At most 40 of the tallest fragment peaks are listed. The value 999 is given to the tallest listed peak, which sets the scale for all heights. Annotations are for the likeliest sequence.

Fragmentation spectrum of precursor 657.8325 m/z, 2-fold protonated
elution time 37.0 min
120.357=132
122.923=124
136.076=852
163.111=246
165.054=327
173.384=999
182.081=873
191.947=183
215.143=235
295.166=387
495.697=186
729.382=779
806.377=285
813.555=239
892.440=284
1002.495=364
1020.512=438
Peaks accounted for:
* 182.081 = y1 +Y
* 295.166 = y2 +I
* 215.143 = b2 +LT
* 729.382 = b7
* 892.440 = b8 +Y
* 1020.512 = b9 +Q
* 1002.495 = b9-H2O
* 136.076 = immonium Y
Candidate: LTITNADYQIY (prob. 0.99)
Elemental formula: C60H91N13O20 | Share of listed intensity explained: 61% | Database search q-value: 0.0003 | From protein: D-alanyl-D-alanine carboxypeptidase (FEAC_08450, A0A0D8FWD0) | Position in protein: 130-140 | Protein's organism: Ferrimicrobium acidiphilum | Observed mass: 1313.650 Da | Peptide ends: one end was not made by the enzyme | Residues whose order the peaks leave open: L1-T2, I3-D7

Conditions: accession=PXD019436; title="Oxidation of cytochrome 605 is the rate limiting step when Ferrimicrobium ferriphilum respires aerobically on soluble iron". In terms of species, the sample is from Ferrimicrobium acidiphilum DSM 19497. Conditions of this sample: strain: DSM 19497; material: cells. The peptides come from proteins digested with trypsin. The peptide ions were fragmented by HCD; the mass spectrometer was Orbitrap Fusion.